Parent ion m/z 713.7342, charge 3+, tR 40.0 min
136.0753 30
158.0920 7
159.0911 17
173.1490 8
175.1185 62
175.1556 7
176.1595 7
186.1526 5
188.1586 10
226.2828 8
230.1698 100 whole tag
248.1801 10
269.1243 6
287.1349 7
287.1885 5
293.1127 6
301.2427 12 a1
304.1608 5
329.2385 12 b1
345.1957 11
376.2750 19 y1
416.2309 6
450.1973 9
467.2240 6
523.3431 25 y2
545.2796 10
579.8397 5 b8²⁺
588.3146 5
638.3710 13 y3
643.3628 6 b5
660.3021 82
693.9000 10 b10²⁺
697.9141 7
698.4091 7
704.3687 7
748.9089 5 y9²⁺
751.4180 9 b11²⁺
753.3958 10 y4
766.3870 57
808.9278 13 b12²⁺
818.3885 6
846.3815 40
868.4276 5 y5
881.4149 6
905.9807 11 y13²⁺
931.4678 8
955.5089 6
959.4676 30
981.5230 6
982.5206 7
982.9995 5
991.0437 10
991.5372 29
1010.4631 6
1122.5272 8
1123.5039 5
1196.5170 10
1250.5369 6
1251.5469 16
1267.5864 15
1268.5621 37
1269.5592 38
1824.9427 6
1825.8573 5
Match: [TMT6plex]-VGGAEGTK[TMT6plex]LDDDFK[TMT6plex]
Confidence: 99%
Mods: a TMT 6/10/11-plex tag on the N-terminus, a TMT 6/10/11-plex tag on K8 and a TMT 6/10/11-plex tag on K14 | Molecular formula: C86[13C]12H158N19[15N]3O30 | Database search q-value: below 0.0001 | Precursor neutral mass: 2138.181 Da | Stretches of unproven order: G2-E5, G6-K8

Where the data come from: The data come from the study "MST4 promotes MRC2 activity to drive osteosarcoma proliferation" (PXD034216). Origin (species): Homo sapiens. Experimental condition: strain: SaOS-2; material: osteosarcoma cells; tmt mix: MST4 overexpression and empty vector control, three replicates each. Proteolysis was carried out with trypsin. The instrument in this experiment was Orbitrap Fusion; ions were fragmented by HCD.